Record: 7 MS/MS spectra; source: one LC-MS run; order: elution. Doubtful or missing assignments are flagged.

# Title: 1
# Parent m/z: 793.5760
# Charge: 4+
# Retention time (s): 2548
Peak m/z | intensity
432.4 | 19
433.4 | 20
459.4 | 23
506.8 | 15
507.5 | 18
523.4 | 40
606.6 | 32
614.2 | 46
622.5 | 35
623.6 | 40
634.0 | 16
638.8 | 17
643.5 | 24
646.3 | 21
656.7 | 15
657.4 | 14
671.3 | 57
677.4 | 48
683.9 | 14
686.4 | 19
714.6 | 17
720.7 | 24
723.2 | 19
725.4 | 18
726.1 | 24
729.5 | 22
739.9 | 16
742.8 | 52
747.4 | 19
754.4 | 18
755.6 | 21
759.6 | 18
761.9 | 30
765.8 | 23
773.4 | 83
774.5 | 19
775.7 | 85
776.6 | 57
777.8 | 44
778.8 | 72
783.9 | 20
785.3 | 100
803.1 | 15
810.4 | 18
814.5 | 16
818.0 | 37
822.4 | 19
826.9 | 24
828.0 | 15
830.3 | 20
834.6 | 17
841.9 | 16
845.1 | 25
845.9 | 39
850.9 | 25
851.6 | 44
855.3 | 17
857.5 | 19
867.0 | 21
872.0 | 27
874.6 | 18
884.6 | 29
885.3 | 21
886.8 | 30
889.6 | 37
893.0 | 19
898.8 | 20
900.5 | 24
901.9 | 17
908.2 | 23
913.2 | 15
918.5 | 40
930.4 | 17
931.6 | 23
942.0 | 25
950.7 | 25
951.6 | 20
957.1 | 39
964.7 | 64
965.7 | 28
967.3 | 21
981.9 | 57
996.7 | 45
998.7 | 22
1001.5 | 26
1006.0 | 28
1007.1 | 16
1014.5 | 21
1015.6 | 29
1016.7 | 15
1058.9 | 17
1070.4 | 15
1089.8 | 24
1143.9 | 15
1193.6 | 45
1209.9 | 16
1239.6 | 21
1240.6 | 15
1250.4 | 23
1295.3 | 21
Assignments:
mz,ion
523.4,y4
622.5,y5 +V
996.7,y8 +DQM
725.4,b7
739.9,b14²⁺
900.5,b17²⁺ +SSF
964.7,b18²⁺ +Q
677.4,b19³⁺ +T
Proposed sequence: GHNDGEDSLTHTDVSSFQTM[Oxidation]DQMVSNM[Oxidation]R (50%); or GHNDGEDSLTHTDVSSFQTM[Oxidation]DQM[Oxidation]VSNMR (25%); or GHNDGEDSLTHTDVSSFQTMDQM[Oxidation]VSNM[Oxidation]R (10%)
Protein's organism: Homo sapiens

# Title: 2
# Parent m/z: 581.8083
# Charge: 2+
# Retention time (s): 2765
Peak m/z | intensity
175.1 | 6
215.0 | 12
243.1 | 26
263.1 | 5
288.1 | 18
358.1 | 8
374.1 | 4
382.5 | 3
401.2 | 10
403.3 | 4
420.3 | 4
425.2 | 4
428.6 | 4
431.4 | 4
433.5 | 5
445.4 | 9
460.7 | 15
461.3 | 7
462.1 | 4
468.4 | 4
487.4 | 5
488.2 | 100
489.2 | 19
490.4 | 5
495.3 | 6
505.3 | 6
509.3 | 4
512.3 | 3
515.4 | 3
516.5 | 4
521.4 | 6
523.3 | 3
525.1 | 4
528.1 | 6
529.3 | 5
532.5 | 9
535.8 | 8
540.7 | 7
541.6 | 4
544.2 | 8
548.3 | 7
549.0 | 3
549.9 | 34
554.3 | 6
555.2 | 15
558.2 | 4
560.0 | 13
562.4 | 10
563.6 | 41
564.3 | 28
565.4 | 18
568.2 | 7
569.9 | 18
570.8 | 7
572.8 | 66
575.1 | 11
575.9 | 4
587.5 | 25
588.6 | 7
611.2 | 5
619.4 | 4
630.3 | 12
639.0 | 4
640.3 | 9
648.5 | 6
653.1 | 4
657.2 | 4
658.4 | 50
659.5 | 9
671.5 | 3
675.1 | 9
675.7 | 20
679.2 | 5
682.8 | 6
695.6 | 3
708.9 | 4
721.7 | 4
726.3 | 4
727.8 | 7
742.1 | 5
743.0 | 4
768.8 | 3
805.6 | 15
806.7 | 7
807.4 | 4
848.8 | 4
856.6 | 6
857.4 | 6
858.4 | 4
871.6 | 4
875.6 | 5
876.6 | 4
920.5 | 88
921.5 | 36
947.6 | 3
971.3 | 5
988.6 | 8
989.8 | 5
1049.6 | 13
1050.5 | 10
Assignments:
mz,ion
175.1,y1 +R
288.1,y2 +I
401.2,y3 +L
488.2,y4 +S
587.5,y5 +V
658.4,y6 +A
805.6,y7 +M[Oxidation]
920.5,y8 +D
460.7,y8²⁺
1049.6,y9 +E
243.1,b2 +IE
358.1,b3 +D
505.3,b4 +M[Oxidation]
675.1,b6 +AV
988.6,b9 +SLI
558.2,b5-H2O
857.4,b8-H2O
215.0,a2
572.8,precursor-H2O²⁺
489.2,y4 iso1
588.6,y5 iso1
659.5,y6 iso1
806.7,y7 iso1
858.4,b8-H2O iso1
921.5,y8 iso1
989.8,b9 iso1
1050.5,y9 iso1
Proposed sequence: IEDM[Oxidation]AVSLIR (99%)
Molecular formula: C49H87N13O17S | Matched intensity: 52% | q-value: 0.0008 | Protein's organism: Homo sapiens

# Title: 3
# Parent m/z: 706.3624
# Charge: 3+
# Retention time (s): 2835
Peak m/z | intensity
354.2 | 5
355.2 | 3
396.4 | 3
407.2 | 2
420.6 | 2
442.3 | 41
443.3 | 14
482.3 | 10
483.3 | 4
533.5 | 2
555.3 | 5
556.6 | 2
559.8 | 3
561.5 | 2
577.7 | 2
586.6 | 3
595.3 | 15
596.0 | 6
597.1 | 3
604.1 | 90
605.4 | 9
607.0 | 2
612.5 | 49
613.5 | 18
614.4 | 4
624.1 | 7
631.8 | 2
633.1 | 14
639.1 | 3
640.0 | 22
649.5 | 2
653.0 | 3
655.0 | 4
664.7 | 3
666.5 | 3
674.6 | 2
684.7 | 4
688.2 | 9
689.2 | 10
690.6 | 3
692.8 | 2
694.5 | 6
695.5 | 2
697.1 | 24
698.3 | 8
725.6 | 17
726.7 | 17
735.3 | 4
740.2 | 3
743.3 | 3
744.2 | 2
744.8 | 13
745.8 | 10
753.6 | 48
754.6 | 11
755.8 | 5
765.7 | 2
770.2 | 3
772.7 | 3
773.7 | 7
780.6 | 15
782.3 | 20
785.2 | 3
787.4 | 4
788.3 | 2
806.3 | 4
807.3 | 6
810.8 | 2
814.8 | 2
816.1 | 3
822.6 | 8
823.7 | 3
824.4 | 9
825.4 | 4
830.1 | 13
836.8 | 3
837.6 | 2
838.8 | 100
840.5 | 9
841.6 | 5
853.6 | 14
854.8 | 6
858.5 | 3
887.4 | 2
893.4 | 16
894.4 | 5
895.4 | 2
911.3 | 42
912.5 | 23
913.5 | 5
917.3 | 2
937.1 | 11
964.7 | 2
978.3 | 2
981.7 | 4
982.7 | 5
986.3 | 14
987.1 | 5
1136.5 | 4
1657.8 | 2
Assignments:
mz,ion
442.3,y4
612.5,y6 +GI
725.6,y7 +L
853.6,y8 +Q
981.7,y9 +Q
604.1,y11²⁺ +PQ
840.5,b7
911.3,b8 +A
1136.5,b10 +PQ
633.1,b11²⁺ +Q
697.1,b12²⁺ +Q
753.6,b13²⁺ +L
782.3,b14²⁺ +G
838.8,b15²⁺ +I
893.4,b8-H2O
1657.8,b15-H2O
595.3,y6-NH3 or y11-NH3²⁺
688.2,b12-H2O²⁺ or b12-NH3²⁺
443.3,y4 iso1
613.5,y6 iso1
841.6,b7 iso1
854.8,y8 iso1
894.4,b8-H2O iso1
912.5,b8 iso1
Proposed sequence: EHPEM[Oxidation]AEAPQQQLGIPVVK (99%)
Molecular formula: C92H149N25O30S | Matched intensity: 61% | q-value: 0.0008 | Protein's organism: Homo sapiens

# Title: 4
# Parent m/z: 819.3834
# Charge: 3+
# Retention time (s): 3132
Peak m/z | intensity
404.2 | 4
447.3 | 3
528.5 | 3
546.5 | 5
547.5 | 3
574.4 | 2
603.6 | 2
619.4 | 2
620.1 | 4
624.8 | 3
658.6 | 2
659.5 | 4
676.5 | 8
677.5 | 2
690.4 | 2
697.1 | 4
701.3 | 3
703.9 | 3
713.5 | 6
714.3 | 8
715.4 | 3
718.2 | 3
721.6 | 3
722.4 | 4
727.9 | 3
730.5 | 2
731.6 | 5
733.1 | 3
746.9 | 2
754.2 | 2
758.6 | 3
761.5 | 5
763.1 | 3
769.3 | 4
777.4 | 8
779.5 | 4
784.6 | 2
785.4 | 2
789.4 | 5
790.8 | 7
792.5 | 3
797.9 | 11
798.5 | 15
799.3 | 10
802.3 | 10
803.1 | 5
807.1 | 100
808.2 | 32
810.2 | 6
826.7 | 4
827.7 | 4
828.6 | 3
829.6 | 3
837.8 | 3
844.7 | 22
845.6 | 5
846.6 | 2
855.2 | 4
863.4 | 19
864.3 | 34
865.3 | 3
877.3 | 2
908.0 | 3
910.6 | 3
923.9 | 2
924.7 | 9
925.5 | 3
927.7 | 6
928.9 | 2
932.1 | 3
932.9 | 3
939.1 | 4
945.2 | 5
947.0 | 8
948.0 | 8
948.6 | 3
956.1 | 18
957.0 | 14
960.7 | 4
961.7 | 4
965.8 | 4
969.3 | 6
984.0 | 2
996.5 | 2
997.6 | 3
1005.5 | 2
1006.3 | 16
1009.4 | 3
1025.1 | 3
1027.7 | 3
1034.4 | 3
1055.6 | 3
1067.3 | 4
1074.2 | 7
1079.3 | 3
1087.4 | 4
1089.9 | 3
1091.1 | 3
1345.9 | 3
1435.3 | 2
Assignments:
mz,ion
619.4,y6
676.5,y7 +G
777.4,y8 +T
807.1,y15²⁺
863.4,y16²⁺ +L
956.1,y18²⁺ +GQ
447.3,b4
546.5,b5 +V
731.6,b7 +GQ
844.7,b8 +L
797.9,y15-H2O²⁺
947.0,y18-H2O²⁺
924.7,y9 or b9-NH3
677.5,y7 iso1
845.6,b8 iso1
Proposed sequence: GELFVGQLPSEEM[Oxidation]VM[Oxidation]TGSQGATR (99%)
Molecular formula: C102H166N28O38S2 | Matched intensity: 36% | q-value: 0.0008 | Protein's organism: Homo sapiens

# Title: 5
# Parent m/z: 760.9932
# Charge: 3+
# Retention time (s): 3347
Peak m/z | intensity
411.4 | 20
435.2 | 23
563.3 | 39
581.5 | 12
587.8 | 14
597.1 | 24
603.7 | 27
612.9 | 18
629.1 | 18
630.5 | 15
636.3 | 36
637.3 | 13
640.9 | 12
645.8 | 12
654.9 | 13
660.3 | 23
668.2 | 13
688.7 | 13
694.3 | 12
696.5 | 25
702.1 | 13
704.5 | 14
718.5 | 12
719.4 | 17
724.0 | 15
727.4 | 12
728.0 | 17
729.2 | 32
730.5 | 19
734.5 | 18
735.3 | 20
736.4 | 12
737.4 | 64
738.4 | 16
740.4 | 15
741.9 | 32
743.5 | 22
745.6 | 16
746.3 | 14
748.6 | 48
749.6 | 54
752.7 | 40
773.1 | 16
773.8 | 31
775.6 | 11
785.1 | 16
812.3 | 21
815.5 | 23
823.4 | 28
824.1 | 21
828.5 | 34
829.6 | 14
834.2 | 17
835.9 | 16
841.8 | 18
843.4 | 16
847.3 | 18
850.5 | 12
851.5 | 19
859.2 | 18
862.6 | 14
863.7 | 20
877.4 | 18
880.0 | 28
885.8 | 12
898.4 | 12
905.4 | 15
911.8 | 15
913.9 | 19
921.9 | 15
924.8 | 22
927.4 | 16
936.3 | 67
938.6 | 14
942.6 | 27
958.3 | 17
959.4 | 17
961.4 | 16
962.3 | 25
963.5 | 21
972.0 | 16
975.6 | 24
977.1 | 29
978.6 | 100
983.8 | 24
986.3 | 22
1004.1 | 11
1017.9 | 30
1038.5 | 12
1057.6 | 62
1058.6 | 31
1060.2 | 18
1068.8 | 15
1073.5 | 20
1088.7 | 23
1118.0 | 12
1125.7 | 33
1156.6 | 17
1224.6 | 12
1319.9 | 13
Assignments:
mz,ion
411.4,y3 +YTK
581.5,y5 +GL
696.5,y6 +D
942.6,y8 +DM
1057.6,y9 +D
1156.6,y10 +V
773.1,y13²⁺ +PQY
986.3,y17²⁺
636.3,b5
737.4,b6 +T
1125.7,b9 +PQY
563.3,b9²⁺
612.9,b10²⁺ +V
728.0,b12²⁺ +DD
936.3,b16²⁺
637.3,b5 iso1
738.4,b6 iso1
1058.6,y9 iso1
Proposed sequence: YM[Oxidation]PDLTPQYVDDMDGLYTK (99%)
Molecular formula: C101H149N21O35S2 | Matched intensity: 25% | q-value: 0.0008 | Protein's organism: Homo sapiens

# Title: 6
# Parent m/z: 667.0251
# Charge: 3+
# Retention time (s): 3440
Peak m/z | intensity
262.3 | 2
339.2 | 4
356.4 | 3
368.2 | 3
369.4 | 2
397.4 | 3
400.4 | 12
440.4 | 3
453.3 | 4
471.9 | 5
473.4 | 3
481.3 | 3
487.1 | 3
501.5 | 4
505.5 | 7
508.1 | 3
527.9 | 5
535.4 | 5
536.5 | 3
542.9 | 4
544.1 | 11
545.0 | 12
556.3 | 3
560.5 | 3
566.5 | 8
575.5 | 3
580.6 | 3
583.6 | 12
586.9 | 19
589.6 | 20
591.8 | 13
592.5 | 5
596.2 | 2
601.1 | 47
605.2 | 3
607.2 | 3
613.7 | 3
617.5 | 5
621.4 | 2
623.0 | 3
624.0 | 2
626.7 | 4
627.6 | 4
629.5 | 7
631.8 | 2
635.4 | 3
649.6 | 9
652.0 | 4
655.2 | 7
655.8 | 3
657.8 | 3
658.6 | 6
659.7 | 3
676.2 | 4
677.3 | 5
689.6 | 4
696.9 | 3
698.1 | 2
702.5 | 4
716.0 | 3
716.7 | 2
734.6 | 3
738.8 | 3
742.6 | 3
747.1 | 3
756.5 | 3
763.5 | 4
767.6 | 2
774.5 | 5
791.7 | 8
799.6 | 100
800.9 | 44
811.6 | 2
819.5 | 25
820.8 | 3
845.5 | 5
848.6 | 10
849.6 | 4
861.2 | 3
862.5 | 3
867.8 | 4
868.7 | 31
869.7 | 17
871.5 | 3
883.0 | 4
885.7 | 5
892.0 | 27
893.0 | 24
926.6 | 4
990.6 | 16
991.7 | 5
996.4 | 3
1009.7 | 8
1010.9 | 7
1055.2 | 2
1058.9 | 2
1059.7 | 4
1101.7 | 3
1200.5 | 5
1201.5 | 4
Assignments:
mz,ion
589.6,y5
702.5,y6 +I
799.6,y7 +P
400.4,y7²⁺
1009.7,y9 +PL
848.6,y15²⁺
892.0,y16²⁺ +S
635.4,b6
763.5,b7 +K
862.5,b8 +V
990.6,b9 +Q
544.1,b10²⁺ +P
601.1,b11²⁺ +L
649.6,b12²⁺ +P
591.8,b11-H2O²⁺
991.7,b9 iso1
Proposed sequence: SESDSEKVQPLPISTIIR (99%)
Molecular formula: C86H147N23O31 | Matched intensity: 39% | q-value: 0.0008 | Protein's organism: Homo sapiens

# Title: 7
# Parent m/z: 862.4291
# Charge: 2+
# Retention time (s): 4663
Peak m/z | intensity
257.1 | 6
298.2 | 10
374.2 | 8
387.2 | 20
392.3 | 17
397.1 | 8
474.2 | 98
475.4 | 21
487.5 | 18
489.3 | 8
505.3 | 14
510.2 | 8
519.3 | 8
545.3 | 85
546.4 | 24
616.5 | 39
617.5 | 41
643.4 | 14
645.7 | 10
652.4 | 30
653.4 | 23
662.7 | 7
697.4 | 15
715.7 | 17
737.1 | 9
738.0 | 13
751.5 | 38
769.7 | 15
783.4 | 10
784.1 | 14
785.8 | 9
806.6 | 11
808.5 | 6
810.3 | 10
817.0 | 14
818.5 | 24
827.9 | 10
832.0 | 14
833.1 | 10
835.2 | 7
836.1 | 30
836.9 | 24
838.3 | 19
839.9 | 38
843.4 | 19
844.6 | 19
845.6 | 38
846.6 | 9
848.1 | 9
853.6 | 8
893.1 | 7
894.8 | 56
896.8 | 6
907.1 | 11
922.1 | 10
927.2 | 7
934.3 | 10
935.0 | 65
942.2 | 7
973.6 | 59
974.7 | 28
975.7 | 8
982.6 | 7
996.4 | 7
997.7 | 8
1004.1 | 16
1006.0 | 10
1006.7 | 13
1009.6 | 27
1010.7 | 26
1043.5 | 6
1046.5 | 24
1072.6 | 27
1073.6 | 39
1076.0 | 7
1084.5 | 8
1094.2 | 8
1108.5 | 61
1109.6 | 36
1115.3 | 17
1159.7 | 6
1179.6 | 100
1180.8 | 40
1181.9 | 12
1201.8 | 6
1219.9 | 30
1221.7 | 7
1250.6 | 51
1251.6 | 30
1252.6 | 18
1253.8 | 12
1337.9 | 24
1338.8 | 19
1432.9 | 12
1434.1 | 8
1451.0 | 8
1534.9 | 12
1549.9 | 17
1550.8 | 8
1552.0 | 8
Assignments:
mz,ion
387.2,y3 +LVR
474.2,y4 +S
545.3,y5 +A
616.5,y6 +A
715.7,y7 +V
844.6,y8 +E
973.6,y9 +E
1072.6,y10 +V
1219.9,y11 +F
1534.9,y14 +DSL
392.3,b3 +[Acetyl]-M[Oxidation]DS
505.3,b4 +L
652.4,b5 +F
751.5,b6 +V
1009.6,b8 +EE
1108.5,b9 +V
1179.6,b10 +A
1250.6,b11 +A
1549.9,b14 +SLV
697.4,y7-H2O
1201.8,y11-H2O
374.2,b3-H2O
1432.9,b13-H2O
487.5,y9²⁺ or b4-H2O
853.6,precursor-H2O²⁺
546.4,y5 iso1
974.7,y9 iso1
1109.6,b9 iso1
1180.8,b10 iso1
1251.6,b11 iso1
1550.8,b14 iso1
Proposed sequence: [Acetyl]-M[Oxidation]DSLFVEEVAASLVR (99%)
Molecular formula: C75H122N18O26S | Matched intensity: 49% | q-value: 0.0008 | Protein's organism: Homo sapiens

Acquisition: Sample species: Homo sapiens. The sample was digested using trypsin. Acquired on LTQ Orbitrap Velos with CID. Fragment masses are of low resolution, good to about 0.5 m/z.